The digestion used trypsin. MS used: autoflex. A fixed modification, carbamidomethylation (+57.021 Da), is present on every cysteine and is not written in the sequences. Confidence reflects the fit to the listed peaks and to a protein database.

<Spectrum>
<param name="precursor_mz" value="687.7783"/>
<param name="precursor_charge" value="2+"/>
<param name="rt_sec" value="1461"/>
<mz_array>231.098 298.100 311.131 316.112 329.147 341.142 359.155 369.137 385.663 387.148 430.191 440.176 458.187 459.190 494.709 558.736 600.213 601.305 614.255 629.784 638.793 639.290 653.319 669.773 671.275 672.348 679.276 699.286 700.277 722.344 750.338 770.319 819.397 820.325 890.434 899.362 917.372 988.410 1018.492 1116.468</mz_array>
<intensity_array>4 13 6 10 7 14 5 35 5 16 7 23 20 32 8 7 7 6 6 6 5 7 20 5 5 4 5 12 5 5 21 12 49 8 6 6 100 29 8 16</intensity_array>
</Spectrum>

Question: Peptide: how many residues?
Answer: Number of residues: 13.

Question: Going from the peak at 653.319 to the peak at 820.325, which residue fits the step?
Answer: gap=167.006; residue=serine (S) with phosphorylation; residue mass=166.998

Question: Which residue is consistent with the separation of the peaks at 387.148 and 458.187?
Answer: The residue mass of alanine (A) is 71.037, which matches the gap of 71.039.

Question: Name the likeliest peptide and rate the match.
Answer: EEGAAPS[Phospho]PTHVAE - 98%

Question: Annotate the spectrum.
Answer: 231.098 [a2], 298.100 [b3-H2O], 316.112 [b3], 329.147 [EGAA internal], 359.155 [a4], 369.137 [b4-H2O], 387.148 [b4], 430.191 [a5], 440.176 [b5-H2O], 458.187 [b5], 459.190 [y8^2], 494.709 [y9^2], 558.736 [y11^2], 600.213 [PS[Phospho]PTH internal], 614.255 [b12^2], 638.793 [precursor-H3PO4^2], 639.290 [precursor-H3PO4^2 M+1], 653.319 [y6], 699.286 [PS[Phospho]PTHV internal], 722.344 [y7-H3PO4], 819.397 [y8-H3PO4], 820.325 [y7], 890.434 [y9-H3PO4], 899.362 [y8-H2O], 917.372 [y8], 988.410 [y9], 1018.492 [y11-H3PO4], 1116.468 [y11]

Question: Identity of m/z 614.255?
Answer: mz=614.255; ion=b12^2; description=the first 12 residues (EEGAAPSPTHVA), charge 2+